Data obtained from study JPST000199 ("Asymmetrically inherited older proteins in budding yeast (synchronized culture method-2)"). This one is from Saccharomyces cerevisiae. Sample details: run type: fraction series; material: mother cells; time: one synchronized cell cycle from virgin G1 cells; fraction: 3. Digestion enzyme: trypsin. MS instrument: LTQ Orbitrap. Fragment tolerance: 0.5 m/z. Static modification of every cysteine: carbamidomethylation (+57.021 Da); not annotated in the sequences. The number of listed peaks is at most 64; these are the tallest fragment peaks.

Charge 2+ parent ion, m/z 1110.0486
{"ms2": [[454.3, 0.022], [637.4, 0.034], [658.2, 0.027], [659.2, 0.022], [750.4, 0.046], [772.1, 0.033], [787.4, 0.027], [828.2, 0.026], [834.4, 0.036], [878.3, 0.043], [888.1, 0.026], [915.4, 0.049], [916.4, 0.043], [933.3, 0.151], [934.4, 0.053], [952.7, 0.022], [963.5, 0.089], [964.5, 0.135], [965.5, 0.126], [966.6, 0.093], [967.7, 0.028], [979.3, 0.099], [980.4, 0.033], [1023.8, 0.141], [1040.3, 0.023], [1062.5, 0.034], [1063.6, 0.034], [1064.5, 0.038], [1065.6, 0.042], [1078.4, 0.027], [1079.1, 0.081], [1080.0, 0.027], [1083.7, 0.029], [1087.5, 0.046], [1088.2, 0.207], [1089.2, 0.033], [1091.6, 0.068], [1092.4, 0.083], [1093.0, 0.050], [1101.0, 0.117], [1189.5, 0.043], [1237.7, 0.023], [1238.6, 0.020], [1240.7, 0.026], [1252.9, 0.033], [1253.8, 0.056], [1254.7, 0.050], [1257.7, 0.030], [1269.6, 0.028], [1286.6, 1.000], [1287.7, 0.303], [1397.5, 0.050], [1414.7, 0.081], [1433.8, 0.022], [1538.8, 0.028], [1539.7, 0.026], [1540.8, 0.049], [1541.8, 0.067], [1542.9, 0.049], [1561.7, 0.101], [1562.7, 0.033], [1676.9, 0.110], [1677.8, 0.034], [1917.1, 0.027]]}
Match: WEGAVDFQPPITQLGNYAGR [high, 99%]
Modifications: none
Formula: C101H147N27O30
Theoretical neutral mass: 2218.0807 Da
Mass error: +0.9 ppm
Taxon: Saccharomyces cerevisiae
Peak labels: y12 = 1286.6; y12 isotope = 1287.7; b8 = 933.3; parent-H2O++ = 1101.0; y15 = 1676.9; y14 = 1561.7; y9 = 979.3; y10 = 1092.4; y13 = 1414.7; b8 isotope = 934.4; b8-H2O = 915.4; y7 = 750.4; y11 = 1189.5; y8 = 878.3; y15 isotope = 1677.8; y6 = 637.4; y14 isotope = 1562.7; y9 isotope = 980.4; y12-NH3 = 1269.6; b17 = 1917.1; b7-H2O = 787.4; b6 = 658.2; b11 = 1240.7; y18++ = 952.7